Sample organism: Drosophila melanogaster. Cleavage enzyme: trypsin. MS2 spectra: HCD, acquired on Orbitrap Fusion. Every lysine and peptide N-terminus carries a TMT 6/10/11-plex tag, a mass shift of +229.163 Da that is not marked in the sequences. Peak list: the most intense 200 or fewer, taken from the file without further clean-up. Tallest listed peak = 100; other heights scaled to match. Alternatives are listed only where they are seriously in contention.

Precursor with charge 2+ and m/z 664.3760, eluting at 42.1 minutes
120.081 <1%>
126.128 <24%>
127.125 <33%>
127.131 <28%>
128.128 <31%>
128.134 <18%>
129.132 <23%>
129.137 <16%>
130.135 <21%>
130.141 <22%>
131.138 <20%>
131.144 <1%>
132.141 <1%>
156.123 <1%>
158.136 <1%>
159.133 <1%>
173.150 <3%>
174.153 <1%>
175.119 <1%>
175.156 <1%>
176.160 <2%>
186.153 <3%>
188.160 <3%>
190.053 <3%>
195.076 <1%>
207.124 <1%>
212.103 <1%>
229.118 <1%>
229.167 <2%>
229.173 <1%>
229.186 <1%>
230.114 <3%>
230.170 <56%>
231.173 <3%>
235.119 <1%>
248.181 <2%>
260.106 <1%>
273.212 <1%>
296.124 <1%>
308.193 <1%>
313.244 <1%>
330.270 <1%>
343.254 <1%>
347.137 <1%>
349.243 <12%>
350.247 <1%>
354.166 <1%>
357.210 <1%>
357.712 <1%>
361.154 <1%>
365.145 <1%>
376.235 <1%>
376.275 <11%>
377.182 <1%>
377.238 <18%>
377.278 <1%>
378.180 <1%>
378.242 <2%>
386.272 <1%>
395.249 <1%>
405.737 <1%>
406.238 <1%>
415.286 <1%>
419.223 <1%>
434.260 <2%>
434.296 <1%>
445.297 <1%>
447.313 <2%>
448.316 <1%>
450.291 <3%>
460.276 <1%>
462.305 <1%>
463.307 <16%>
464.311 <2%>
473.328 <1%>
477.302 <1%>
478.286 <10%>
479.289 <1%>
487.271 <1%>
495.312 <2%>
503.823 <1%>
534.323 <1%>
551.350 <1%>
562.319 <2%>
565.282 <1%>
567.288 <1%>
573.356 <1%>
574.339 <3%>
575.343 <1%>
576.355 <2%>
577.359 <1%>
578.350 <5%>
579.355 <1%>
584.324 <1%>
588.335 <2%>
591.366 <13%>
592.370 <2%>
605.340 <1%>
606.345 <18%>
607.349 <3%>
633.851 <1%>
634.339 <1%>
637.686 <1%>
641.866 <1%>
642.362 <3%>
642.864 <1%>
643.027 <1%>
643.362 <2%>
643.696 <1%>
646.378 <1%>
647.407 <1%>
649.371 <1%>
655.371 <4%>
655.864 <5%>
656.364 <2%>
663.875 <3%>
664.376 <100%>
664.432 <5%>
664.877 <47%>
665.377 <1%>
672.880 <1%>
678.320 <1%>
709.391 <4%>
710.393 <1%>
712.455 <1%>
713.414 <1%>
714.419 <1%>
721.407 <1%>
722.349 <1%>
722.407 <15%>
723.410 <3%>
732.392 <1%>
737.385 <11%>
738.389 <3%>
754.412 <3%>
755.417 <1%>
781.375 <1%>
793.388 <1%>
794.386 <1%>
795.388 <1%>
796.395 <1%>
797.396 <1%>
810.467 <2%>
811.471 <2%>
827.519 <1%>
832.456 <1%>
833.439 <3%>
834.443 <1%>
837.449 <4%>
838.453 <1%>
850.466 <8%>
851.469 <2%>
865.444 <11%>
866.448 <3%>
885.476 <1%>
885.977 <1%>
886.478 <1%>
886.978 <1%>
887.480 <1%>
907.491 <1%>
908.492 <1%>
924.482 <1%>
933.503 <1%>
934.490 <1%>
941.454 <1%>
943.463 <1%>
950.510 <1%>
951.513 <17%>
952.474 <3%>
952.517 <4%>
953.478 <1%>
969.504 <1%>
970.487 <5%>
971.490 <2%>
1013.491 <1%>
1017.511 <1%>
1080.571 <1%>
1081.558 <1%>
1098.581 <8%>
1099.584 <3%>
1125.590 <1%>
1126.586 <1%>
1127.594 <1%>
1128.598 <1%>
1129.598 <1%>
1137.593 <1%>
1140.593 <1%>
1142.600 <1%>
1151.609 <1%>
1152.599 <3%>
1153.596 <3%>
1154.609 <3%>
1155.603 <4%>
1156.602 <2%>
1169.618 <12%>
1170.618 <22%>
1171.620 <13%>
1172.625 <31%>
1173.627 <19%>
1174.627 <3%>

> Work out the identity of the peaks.
y1 376.275, y2 463.307, y3 591.366, y4 722.407, y5 850.466, y6 951.513, b1 377.238, b2 478.286, b3 606.345, b4 737.385, b5 865.444, b6 952.474, y2-H2O 445.297, y3-H2O 573.356, y3-NH3 574.339, y5-H2O 832.456, y5-NH3 833.439, y6-H2O 933.503, y6-NH3 934.490, b2-H2O 460.276, b3-H2O 588.335, a1 349.243, a2 450.291, a3 578.350, a4 709.391, a5 837.449, a6 924.482, prec-H2O(2+) 655.371, prec-NH3(2+) 655.864, prec(2+) 664.376, int TQ-H2O 212.103, int TQ 230.114, int QM 260.106, int MQS 347.137, int TQM 361.154, imm F 120.081, cleaved tag 230.170, tag reporter 126.128, tag reporter 127.125, tag reporter 127.131, tag reporter 128.128, tag reporter 128.134, tag reporter 129.132, tag reporter 129.137, tag reporter 130.135, tag reporter 130.141, tag reporter 131.138, tag reporter 131.144, tag reporter+i 132.141, cleaved tag+i 231.173, a1+i 350.247, y1+i 377.278, b1+i 378.242, y2+i 464.311, b2+i 479.289, y3-NH3+i 575.343, a3+i 579.355, y3+i 592.370, b3+i 607.349, prec-NH3(2+)+i 656.364, prec(2+)+i 664.877, prec(2+)+2i 665.377, a4+i 710.393, y4+i 723.410, b4+i 738.389, y5-NH3+i 834.443, a5+i 838.453, y5+i 851.469, b5+i 866.448, y6+i 952.517, b6+i 953.478

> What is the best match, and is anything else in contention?
FTQMQSK - 0.99